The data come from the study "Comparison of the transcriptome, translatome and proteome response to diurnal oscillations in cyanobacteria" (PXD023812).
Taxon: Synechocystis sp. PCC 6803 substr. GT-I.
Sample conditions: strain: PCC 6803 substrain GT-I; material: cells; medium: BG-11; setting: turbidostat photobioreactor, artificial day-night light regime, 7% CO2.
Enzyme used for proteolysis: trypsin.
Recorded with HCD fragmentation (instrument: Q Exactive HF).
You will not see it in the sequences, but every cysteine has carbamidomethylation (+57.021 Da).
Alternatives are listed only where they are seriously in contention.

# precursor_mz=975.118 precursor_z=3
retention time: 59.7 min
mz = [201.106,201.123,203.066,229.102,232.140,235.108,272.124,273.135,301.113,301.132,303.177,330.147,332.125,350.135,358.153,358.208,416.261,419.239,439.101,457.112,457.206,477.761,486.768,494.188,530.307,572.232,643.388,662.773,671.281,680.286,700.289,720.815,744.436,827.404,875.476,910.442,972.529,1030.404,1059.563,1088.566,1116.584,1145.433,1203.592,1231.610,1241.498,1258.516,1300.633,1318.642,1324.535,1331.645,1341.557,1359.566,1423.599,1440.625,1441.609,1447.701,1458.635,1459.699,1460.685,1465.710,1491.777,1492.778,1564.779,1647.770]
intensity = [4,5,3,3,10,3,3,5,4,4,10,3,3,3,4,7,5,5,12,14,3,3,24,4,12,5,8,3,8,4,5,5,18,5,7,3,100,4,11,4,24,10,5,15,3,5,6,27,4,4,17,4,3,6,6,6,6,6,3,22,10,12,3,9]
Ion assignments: y2 232.140, y3 303.177, y4 416.261, y5 530.307, y6 643.388, y7 744.436, y8 875.476, y9 972.529, y9^2+ 486.768, y10 1059.563, y11 1116.584, y12 1231.610, y13 1318.642, y14 1465.710, y15 1564.779, b3 272.124, b5 457.206, b6 572.232, b8 700.289, b11 1030.404, b12 1145.433, b13 1258.516, b14 1359.566, b15 1458.635, y9-H2O^2+ 477.761, y13-H2O 1300.633, y14-H2O 1447.701, b13-NH3 1241.498, b14-H2O 1341.557, b15-H2O 1440.625, b15-NH3 1441.609, int. PM-CO 201.106, int. TV 201.123, int. SD 203.066, int. PM 229.102, int. FS 235.108, int. DGQ 301.113, int. PMT 330.147, int. FSD-H2O 332.125, int. FSD 350.135
Best match: GVDGQDGANTDDLTVFSDGSPMTLNLAGR
Posterior probability: 99%
PTMs: none; Theoretical neutral mass: 2922.3301 Da; Intensity explained: 75%; Cleavages seen: 21 of 28; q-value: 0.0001; Protein match: Slr1940 protein (slr1940, P74500); Taxon: Synechocystis sp.; Observed mass: 2922.332 Da; Order not shown by the fragments: G1-D3, G4-Q5, G7-A8, N9-D11, G28-R29